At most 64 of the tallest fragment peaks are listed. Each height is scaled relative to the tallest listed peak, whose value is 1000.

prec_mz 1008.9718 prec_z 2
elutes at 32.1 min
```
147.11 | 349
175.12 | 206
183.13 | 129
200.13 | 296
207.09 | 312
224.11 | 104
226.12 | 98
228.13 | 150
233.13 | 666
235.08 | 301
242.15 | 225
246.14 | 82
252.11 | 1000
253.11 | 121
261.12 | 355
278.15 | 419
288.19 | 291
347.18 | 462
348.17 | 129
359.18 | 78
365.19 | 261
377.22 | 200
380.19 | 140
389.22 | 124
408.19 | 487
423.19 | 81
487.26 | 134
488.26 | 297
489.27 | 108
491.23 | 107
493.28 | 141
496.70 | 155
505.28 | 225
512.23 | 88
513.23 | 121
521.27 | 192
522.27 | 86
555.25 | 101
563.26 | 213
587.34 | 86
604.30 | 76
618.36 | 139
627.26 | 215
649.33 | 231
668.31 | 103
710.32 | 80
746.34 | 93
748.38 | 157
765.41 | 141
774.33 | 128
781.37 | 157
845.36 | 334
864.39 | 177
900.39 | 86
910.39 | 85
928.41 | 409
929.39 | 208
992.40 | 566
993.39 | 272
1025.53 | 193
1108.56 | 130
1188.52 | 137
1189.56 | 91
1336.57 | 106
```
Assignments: 147.11 (y1); 224.11 (a2); 228.13 (int. NI); 235.08 (b2-NH3); 242.15 (int. IQ); 252.11 (b2); 261.12 (y2-NH3); 278.15 (y2); 347.18 (b3-H2O); 359.18 (int. QVM); 365.19 (b3); 377.22 (y3); 389.22 (int. FIQ); 408.19 (int. PYF); 488.26 (y4-NH3); 496.70 (b8++); 505.28 (y4); 512.23 (b4); 521.27 (int. PYFI); 563.26 (b5-CH4SO); 618.36 (y5); 627.26 (b5); 649.33 (int. PYFIQ); 710.32 (b6-CH4SO); 774.33 (b6); 845.36 (b7); 992.40 (b8); 1025.53 (y8); 1188.52 (b10-CH4SO)
Shortlist: {"HNIM(+15.99)DFAM(+15.99)PYFIQVMK": "99%"}
Formula: C92H137N21O24S3; Calculated mass: 2015.9307 Da; Intensity explained: 57%; Neutral mass: 2015.929 Da

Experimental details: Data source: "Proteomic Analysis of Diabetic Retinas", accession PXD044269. The origin of the sample is Mus musculus. Conditions of this sample: strain: C57BL/6J; material: retina; extract: global proteome (no glycan enrichment). The proteins underwent trypsin digestion. Instrument | LTQ Orbitrap Velos.